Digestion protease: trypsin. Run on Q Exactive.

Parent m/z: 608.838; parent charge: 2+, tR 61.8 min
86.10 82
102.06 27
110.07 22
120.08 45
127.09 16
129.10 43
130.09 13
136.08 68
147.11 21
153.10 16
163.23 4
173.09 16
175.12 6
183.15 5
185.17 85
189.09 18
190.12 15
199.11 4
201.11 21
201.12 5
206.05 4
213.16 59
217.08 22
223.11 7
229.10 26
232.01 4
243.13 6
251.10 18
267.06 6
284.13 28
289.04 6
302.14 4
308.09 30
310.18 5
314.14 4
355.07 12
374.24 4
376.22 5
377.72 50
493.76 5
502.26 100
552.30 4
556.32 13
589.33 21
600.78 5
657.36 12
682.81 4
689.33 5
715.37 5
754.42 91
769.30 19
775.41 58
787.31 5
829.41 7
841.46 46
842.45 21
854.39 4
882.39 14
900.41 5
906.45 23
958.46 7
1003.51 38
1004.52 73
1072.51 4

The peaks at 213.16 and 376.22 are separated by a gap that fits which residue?
Subtraction gives 163.06, which matches the residue mass of tyrosine (Y) (163.06).

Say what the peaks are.
m/z 175.12: y1+
m/z 556.32: y5+
m/z 657.36: y6+
m/z 754.42: y7+
m/z 377.72: y7++
m/z 841.46: y8+
m/z 1004.52: y9+
m/z 213.16: b2+
m/z 376.22: b3+
m/z 493.76: y9-H2O++
m/z 185.17: a2+
m/z 199.11: int(PT)
m/z 223.11: int(YS-CO)
m/z 251.10: int(YS)
m/z 86.10: Imm-L/I
m/z 136.08: Imm-Y

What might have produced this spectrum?
- LVYSPTGPLNR [0.99]